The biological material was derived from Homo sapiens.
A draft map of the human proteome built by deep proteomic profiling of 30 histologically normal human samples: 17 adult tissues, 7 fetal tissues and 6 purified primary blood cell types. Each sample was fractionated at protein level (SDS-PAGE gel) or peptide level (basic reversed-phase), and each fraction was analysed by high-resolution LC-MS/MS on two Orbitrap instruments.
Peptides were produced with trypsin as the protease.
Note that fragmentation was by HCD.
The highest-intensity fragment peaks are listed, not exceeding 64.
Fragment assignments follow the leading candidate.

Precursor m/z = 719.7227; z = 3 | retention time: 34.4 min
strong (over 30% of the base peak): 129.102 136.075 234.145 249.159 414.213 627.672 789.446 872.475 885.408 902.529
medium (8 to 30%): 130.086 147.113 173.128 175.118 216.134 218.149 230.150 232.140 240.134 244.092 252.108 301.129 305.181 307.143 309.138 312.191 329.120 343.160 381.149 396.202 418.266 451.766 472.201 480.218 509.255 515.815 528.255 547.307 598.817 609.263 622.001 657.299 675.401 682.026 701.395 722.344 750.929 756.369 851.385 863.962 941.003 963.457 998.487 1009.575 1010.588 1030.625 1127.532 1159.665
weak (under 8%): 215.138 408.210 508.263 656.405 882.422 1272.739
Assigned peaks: 129.10 y1-H2O | 130.09 y1-NH3 | 136.08 imm(Y) | 147.11 y1 | 216.13 y2-H2O | 234.15 y2 | 244.09 NE internal | 249.16 a2 | 252.11 HN internal | 301.13 YH internal | 305.18 y3 | 343.16 NEV internal | 381.15 HNE internal | 396.20 b3-H2O | 414.21 b3 | 418.27 y4 | 451.77 y8 2+ | 472.20 NEVE internal | 480.22 HNEV internal | 515.82 y9 2+ | 528.26 b4 | 547.31 y5 | 627.67 y16 3+ | 657.30 b5 | 675.40 y6 | 682.03 y17 3+ | 701.40 y12 2+ | 750.93 y13 2+ | 756.37 b6 | 789.45 y7 | 863.96 y15-NH3 2+ | 872.48 y15 2+ | 885.41 b7 | 902.53 y8 | 941.00 y16 2+ | 998.49 b8 | 1030.63 y9 | 1127.53 b9 | 1159.67 y10 | 1272.74 y11
Sequences that fit: {"LYHNEVEIEKLNKELASK": 0.99}
Modified residues: none; Molecular formula: C96H157N25O31; Error: -0.7 ppm; From protein: Structural maintenance of chromosomes protein 1A (SMC1A, Q14683); Location: 228-245